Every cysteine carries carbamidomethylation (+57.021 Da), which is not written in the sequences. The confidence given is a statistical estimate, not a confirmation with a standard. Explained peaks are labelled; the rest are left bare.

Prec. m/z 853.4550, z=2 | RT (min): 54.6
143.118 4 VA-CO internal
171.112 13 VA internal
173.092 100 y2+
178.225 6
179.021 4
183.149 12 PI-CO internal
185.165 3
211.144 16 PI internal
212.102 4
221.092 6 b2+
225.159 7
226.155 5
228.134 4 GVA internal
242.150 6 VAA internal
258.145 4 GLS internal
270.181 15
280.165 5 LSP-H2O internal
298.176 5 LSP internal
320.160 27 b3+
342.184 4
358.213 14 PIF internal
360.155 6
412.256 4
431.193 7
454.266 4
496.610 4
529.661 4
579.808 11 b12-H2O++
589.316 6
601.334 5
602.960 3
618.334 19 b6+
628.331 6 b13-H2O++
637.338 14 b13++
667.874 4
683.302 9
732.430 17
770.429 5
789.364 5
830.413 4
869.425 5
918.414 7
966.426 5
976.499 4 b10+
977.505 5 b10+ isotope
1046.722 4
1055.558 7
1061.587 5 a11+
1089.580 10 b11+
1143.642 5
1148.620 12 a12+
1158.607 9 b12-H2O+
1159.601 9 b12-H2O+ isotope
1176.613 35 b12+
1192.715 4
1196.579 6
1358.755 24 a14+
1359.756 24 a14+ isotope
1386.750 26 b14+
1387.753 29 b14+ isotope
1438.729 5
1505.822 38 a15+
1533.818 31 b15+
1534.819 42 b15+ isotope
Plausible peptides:
1. YGVAARPGFGLSPIFPG: 0.99
PTMs: none | Share of listed intensity explained: 75% | Backbone bonds with an ion: 9 of 16 | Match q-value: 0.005 | Order not fixed by the main ion series: Y1-G2, A4-R6, P7-G10, P16-G17

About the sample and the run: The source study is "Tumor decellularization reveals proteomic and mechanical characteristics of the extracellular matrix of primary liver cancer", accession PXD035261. The sample derives from Homo sapiens. Proteins were cut into peptides with trypsin. Precursors were fragmented using HCD; instrument: Orbitrap Fusion Lumos.